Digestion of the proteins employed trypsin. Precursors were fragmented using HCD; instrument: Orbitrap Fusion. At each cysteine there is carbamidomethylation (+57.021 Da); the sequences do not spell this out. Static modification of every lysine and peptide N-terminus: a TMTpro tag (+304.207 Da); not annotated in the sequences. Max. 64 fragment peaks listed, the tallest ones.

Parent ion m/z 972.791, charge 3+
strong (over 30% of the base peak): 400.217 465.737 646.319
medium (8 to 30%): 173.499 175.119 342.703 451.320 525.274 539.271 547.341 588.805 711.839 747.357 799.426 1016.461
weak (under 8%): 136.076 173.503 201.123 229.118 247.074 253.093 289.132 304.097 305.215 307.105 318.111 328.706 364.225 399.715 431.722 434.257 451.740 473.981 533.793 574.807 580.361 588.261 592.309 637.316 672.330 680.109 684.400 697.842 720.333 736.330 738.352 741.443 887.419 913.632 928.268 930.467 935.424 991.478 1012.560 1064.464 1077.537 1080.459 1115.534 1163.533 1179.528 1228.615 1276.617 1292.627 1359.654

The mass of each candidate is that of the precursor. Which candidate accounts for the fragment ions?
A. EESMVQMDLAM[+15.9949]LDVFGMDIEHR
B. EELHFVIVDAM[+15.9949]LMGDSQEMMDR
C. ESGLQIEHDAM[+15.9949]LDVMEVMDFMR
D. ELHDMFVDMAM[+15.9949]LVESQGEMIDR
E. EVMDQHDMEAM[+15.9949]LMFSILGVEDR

D
Ion types: b and y; matched: 2 for A, 2 for B, 2 for C, 21 for D and 2 for E.

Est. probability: 99%
Assignments: 175.119 is y1, 720.333 is y6, 935.424 is y8, 1064.464 is y9, 1163.533 is y10, 1276.617 is y11, 434.257 is b1, 547.341 is b2, 684.400 is b3, 342.703 is b3++, 799.426 is b4, 400.217 is b4++, 930.467 is b5, 465.737 is b5++, 1077.537 is b6, 539.271 is b6++, 588.805 is b7++, 646.319 is b8++, 711.839 is b9++, 747.357 is b10++, 991.478 is b14++, 1359.654 is y12-CH4SO, 637.316 is b8-H2O++, 738.352 is b10-H2O++, 201.123 is internal-VE-CO, 229.118 is internal-VE, 247.074 is internal-DM, 253.093 is internal-HD, 318.111 is internal-DMA, 305.215 is tag ion